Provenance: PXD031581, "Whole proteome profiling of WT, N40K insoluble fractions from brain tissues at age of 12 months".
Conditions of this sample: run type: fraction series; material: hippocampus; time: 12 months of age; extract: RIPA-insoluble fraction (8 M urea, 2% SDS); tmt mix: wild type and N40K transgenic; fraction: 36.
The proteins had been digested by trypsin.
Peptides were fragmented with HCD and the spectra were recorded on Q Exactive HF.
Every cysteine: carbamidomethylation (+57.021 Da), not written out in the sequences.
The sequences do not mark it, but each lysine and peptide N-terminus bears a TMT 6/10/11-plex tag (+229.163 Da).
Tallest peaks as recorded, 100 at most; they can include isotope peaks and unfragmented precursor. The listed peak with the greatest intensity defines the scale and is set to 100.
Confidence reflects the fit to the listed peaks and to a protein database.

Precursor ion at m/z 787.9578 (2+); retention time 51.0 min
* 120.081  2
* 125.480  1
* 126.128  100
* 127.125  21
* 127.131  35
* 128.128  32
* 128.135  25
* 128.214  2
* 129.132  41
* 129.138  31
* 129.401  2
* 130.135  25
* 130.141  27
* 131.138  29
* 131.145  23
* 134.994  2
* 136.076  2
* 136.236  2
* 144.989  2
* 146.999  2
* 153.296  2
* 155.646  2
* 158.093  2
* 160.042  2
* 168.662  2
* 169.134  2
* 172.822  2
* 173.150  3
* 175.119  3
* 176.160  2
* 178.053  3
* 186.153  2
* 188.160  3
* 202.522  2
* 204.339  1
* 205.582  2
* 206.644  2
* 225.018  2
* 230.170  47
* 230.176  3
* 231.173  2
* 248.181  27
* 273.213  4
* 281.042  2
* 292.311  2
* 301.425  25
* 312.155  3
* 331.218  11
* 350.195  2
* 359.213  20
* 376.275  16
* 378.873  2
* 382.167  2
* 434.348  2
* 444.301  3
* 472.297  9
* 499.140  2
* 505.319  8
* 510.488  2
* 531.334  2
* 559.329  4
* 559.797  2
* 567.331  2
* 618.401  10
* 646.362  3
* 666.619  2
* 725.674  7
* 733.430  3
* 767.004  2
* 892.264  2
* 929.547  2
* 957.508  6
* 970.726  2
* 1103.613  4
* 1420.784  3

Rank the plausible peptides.
EISSPVDLEK
Probability correct: 99%

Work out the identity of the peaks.
126.128 reporter ion, 127.125 reporter ion, 127.131 reporter ion, 128.128 reporter ion, 128.135 reporter ion, 129.132 reporter ion, 129.138 reporter ion, 130.135 reporter ion, 130.141 reporter ion, 131.138 reporter ion, 131.145 reporter ion, 230.170 whole tag, 231.173 whole tag 13C, 312.155 internal PVD, 331.218 a1, 359.213 b1, 376.275 y1, 444.301 a2, 472.297 b2, 505.319 y2, 531.334 a3, 559.329 b3, 618.401 y3, 646.362 b4, 733.430 y4, 929.547 y6, 957.508 b7, 1103.613 y8

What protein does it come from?
Major intrinsically disordered Notch2-binding receptor 1 (Minar1, Q8K3V7), residues 439 to 448.

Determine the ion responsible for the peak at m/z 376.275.
Peak at m/z 376.275, assigned y1: the last residue (K), charge 1+.

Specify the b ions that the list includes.
b1, b2, b3, b4 and b7.

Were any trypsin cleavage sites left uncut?
No missed cleavages.